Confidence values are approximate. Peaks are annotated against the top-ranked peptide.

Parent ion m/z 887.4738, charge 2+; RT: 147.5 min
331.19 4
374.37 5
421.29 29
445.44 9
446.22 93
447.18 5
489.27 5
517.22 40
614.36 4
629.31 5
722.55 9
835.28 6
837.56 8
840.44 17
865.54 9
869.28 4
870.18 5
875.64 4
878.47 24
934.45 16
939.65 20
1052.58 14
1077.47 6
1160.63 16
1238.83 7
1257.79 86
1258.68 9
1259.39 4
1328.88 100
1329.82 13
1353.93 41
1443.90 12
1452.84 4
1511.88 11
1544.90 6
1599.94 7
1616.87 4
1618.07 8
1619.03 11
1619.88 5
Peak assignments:
- b1, 331.19
- y3, 421.29
- b2, 446.22
- b2+i, 447.18
- a3, 489.27
- b3, 517.22
- b4, 614.36
- y10^2, 629.31
- y5, 722.55
- b6, 840.44
- prec-H2O^2, 878.47
- y7, 934.45
- b7, 939.65
- b8, 1052.58
- y9, 1160.63
- b9, 1238.83
- y10, 1257.79
- y10+i, 1258.68
- y11, 1328.88
- y11+i, 1329.82
- b10, 1353.93
- y12, 1443.90
- b11, 1452.84
- b12, 1599.94
Sequence: (tmt)-TDAPPEVIWDVFR
Chance of being right: 0.99
Modified residues: a TMT 6/10/11-plex tag on the N-terminus
Mass error: +1.7 ppm
Matched intensity: 85%
Cleavages seen: 11 of 12
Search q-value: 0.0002
Protein: tRNA (guanine(26)-N(2))-dimethyltransferase (PAPYR_1774, A0ABQ8UWD1)
Position in protein: 477-489
Species: Paratrimastix pyriformis
Precursor neutral mass: 1772.933 Da

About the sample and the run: The sample is from Paratrimastix pyriformis. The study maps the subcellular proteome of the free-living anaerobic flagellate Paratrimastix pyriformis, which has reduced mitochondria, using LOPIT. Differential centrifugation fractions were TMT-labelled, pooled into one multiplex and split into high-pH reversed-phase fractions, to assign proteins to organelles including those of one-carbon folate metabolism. The sample: material: cells; tmt channels: differential centrifugation subcellular fractions (LOPIT). The digesting enzyme was trypsin. Spectra were acquired by CID fragmentation; the instrument was Orbitrap Fusion. Fragments were measured at unit resolution, so match them within 0.5 m/z.